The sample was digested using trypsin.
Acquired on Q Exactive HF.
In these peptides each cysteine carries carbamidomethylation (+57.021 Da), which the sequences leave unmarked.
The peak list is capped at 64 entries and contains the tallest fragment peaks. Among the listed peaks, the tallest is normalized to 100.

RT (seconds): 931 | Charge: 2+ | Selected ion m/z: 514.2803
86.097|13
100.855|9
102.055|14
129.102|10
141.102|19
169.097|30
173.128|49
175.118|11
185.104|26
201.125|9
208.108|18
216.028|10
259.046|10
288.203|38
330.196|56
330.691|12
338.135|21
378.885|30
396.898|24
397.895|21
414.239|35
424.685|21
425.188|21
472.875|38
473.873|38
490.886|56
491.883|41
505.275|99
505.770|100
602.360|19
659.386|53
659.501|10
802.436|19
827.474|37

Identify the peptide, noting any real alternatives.
QPEAGKELR - 0.99

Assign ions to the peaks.
86.097: L/I immonium; 102.055: E immonium; 175.118: y1; 208.108: b2-H2O; 288.203: y2; 338.135: b3-NH3; 505.275: precursor-H2O++; 505.770: precursor-NH3++; 602.360: y5; 802.436: y7

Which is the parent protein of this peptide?
ATP synthase subunit c (atpE, A0ABM5M218), residues 35 to 43.

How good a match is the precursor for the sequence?
The deviation from the calculated m/z of 514.2802 is +0.2 ppm.